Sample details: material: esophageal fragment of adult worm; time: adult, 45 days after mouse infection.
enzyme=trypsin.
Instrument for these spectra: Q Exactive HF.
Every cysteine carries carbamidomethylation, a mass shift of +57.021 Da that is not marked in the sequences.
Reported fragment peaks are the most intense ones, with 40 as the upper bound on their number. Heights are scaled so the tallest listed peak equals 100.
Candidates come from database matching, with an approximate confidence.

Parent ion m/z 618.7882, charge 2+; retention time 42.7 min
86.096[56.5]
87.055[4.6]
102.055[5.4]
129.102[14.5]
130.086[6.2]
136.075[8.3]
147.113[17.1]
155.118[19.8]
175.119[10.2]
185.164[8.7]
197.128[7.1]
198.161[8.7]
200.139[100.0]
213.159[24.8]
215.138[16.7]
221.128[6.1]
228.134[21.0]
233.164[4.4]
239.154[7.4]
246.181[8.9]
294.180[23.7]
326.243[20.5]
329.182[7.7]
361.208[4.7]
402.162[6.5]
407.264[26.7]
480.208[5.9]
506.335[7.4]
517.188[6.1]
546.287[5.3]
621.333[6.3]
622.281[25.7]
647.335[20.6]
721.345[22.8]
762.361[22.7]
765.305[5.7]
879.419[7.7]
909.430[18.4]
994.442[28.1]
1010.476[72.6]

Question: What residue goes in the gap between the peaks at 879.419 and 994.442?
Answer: Peak-to-peak difference 115.023; matches aspartate (D), residue mass 115.027.

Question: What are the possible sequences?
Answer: ELDGTVMCGVR
How sure: 99%
Other possibilities: -

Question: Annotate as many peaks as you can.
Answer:
mz,ion
86.096,immonium L/I
994.442,y_9
622.281,y_5
721.345,y_6
215.138,a_2
175.119,y_1
879.419,y_8
102.055,a_1

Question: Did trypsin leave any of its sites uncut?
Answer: No missed cleavages.